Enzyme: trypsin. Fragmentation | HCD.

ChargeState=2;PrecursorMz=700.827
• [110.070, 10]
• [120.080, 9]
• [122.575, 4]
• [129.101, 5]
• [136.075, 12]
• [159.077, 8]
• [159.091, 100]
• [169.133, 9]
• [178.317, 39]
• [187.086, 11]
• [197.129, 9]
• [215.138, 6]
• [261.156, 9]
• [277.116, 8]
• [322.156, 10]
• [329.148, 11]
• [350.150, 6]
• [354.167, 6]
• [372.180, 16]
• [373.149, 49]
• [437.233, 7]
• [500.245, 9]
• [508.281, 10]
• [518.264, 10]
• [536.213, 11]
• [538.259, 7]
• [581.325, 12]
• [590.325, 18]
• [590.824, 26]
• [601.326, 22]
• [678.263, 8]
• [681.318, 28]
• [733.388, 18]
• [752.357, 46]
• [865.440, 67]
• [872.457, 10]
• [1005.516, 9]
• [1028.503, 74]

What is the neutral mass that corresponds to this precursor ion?
It comes to 1399.639 Da, via (m/z − 1.00728) × 2.

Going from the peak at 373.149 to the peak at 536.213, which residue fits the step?
Between the peaks lies a gap of 163.064, matching tyrosine (Y), for which the residue mass is 163.063.

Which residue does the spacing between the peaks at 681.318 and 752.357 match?
Here the gap is 71.039, a match for alanine (A) with its residue mass of 71.037.

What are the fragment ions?
261.156 is y2; 681.318 is y5; 752.357 is y6; 865.440 is y7; 1028.503 is y8; 373.149 is b3; 536.213 is b4; 129.101 is y1-H2O; 500.245 is y4-H2O; 159.077 is a2; 322.156 is int. WY-CO; 350.150 is int. WY; 136.075 is imm Y; 159.091 is imm W

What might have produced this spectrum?
1) DAWYLAYQENK (very strong, 99%)

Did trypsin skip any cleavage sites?
No missed sites.

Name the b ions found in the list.
b3 and b4.

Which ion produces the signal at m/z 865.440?
Peak at m/z 865.440, assigned y7: the last 7 residues (LAYQENK), charge 1+.

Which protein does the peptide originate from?
Cytochrome c oxidase subunit 9, mitochondrial (FGENESH: predicted gene_16.163, A0A0K3CVF5, Rhodotorula toruloides), residues 45 to 55 (shared; other genes: 2).